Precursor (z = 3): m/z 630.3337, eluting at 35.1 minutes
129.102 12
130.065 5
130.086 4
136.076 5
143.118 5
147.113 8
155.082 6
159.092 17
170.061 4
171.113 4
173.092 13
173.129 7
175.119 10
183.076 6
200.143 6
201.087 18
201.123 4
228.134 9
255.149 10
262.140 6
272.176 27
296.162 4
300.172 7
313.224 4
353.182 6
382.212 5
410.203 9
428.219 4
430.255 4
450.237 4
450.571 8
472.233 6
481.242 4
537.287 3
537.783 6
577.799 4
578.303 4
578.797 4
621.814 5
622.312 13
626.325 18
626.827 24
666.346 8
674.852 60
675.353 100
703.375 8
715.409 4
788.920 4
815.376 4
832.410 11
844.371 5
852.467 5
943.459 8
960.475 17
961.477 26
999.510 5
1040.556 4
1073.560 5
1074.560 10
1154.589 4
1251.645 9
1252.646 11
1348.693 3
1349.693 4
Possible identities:
1) EALGGLPPNSTHEQIVAR (0.99)
Chemical formula: C81H133N25O27 | Error: -0.5 ppm | Intensity explained: 38% | Bond coverage: 9 of 17 | Observed mass: 1887.979 Da
Annotated peaks: {"175.119": "y1", "715.409": "y6", "852.467": "y7", "1040.556": "y9", "1154.589": "y10", "577.799": "y10^2+", "1251.645": "y11", "626.325": "y11^2+", "1348.693": "y12", "674.852": "y12^2+", "201.087": "b2", "428.219": "b5", "666.346": "y12-NH3^2+", "183.076": "b2-H2O", "296.162": "b3-H2O", "353.182": "b4-H2O", "410.203": "b5-H2O", "578.797": "b12-H2O^2+", "173.092": "a2", "228.134": "internal LGG", "578.303": "y10^2+ 13C", "626.827": "y11^2+ 13C", "1252.646": "y11 13C", "1349.693": "y12 13C"}

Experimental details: Recorded for this sample: organism: Metallosphaera javensis; material: whole cells; treatment: none (host monoculture). Cleaved with trypsin. Recorded with HCD fragmentation (instrument: Orbitrap Exploris 480).